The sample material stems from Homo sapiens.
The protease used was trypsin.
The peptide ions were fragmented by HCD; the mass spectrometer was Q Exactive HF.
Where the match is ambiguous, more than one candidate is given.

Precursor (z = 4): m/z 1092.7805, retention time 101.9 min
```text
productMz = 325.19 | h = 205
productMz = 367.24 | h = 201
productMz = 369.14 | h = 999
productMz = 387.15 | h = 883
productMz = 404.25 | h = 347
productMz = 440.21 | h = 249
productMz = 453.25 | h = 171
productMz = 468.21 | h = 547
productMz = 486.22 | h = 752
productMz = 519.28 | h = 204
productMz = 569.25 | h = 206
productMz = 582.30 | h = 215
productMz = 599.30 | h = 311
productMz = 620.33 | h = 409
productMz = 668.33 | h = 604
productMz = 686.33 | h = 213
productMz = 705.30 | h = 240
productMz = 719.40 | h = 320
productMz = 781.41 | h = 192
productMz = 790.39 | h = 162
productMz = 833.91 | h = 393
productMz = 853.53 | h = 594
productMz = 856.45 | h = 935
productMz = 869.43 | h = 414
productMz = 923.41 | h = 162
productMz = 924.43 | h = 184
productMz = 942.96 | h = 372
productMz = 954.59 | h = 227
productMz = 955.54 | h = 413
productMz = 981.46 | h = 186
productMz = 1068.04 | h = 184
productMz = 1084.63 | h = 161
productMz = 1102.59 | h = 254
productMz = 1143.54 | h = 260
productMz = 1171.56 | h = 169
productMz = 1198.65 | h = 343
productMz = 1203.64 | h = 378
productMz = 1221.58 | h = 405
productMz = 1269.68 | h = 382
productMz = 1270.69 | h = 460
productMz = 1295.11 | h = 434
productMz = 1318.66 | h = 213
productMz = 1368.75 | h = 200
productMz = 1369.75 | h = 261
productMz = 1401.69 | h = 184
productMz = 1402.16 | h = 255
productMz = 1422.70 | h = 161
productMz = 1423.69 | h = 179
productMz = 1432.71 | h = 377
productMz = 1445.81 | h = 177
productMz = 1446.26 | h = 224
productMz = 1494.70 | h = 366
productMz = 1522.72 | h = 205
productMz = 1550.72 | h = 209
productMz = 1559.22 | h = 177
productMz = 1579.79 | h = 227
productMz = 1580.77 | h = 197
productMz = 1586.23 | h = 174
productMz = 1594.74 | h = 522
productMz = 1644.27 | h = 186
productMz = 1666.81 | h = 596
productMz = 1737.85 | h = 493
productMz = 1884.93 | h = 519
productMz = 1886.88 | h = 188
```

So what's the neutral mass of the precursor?
M = (m/z − 1.00728) × 4 = 4367.093 Da.

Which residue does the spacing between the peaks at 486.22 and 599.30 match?
Spacing 113.08 -> leucine or isoleucine (L/I), residue mass 113.08.

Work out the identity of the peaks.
{"y4": 404.25, "y5": 519.28, "y6": 620.33, "y7": 719.40, "y9": 955.54, "y10": 1102.59, "y11": 1203.64, "y12": 1318.66, "y13": 1432.71, "y14": 1579.79, "y14^2": 790.39, "y15": 1666.81, "y15^2": 833.91, "y16": 1737.85, "y16^2": 869.43, "y17": 1884.93, "y17^2": 942.96, "y19^2": 1068.04, "y20^2": 1143.54, "y22^2": 1221.58, "y23^2": 1295.11, "y25^2": 1401.69, "y27^2": 1494.70, "y28^2": 1559.22, "y29^2": 1594.74, "y30^2": 1644.27, "y32^3": 1171.56, "b3": 387.15, "b4": 486.22, "b5": 599.30, "b6": 686.33, "b8": 856.45, "y28-NH3^2": 1550.72, "y29-NH3^2": 1586.23, "b3-H2O": 369.14, "b4-H2O": 468.21, "b6-H2O": 668.33, "b7-H2O": 781.41, "internal PQV": 325.19}

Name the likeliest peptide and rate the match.
EEQVISLGPQVAEGENVFGVC(+47.98)HIFASFNDTFVHVTDLSGK, very likely

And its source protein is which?
Small ribosomal subunit protein uS11 (RPS14, P62263), residues 11 to 50.

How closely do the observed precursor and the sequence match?
Calc. m/z 1092.7746, error +5.4 ppm.